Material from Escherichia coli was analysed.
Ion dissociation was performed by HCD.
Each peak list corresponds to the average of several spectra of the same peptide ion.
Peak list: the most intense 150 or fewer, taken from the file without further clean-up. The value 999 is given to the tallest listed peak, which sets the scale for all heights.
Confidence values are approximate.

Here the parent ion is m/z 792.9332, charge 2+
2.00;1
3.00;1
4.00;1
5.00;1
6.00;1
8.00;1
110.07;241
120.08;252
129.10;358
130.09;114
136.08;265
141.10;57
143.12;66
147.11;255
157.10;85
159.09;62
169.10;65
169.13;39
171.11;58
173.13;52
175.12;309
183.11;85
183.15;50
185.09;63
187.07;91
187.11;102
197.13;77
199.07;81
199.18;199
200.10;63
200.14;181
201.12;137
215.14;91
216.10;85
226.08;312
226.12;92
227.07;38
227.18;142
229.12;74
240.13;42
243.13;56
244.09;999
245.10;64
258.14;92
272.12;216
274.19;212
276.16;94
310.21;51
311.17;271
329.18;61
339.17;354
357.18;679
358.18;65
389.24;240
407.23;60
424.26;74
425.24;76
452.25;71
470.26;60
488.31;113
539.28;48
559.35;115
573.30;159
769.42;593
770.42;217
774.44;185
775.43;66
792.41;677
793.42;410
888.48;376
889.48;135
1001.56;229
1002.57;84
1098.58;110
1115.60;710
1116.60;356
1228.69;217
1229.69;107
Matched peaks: 129.10 -> y1-H2O, 130.09 -> y1-NH3, 143.12 -> int(AV-CO), 147.11 -> y1, 171.11 -> int(AV), 199.18 -> int(LI-CO), 200.10 -> int(QA), 215.14 -> int(LE-CO), 216.10 -> a2, 226.08 -> b2-H2O, 227.07 -> b2-NH3, 227.18 -> int(LI), 243.13 -> int(LE), 244.09 -> b2, 245.10 -> b2 iso1, 258.14 -> y2-H2O, 276.16 -> y2, 329.18 -> a3, 339.17 -> b3-H2O, 357.18 -> b3, 358.18 -> b3 iso1, 389.24 -> y3, 452.25 -> b4-H2O, 470.26 -> b4, 488.31 -> y4, 559.35 -> y5, 774.44 -> y7, 775.43 -> y7 iso1, 888.48 -> y8, 889.48 -> y8 iso1, 1001.56 -> y9, 1002.57 -> y9 iso1, 1098.58 -> y10-NH3, 1115.60 -> y10, 1116.60 -> y10 iso1, 1228.69 -> y11, 1229.69 -> y11 iso1
Potential peptides:
- ENLINLNSQAVLEK - 0.99
Molecular formula: C68H117N19O24; Theoretical neutral mass: 1583.8519 Da; Bonds covered: 11 of 13; Organism: Escherichia coli; Order not fixed by the main ion series: E1-N2, S8-Q9